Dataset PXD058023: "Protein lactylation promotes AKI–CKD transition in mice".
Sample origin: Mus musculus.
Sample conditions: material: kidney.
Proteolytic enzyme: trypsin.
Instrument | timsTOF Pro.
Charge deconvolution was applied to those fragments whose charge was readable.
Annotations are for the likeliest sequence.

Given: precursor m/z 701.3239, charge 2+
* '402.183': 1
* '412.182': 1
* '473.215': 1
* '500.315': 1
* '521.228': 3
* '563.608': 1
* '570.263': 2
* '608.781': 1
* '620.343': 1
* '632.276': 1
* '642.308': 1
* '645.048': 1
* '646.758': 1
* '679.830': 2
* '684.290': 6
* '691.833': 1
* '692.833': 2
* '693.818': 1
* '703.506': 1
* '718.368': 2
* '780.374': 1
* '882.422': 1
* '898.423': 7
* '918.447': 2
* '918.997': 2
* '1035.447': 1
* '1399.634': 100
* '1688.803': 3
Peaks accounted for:
* 521.228 = y_3
* 684.290 = y_4
* 898.423 = y_5
* 718.368 = b_6
Peptide candidates:
1. ESSSLK(hib)YWC(cam)R: 40%
Precursor neutral mass: 1400.633 Da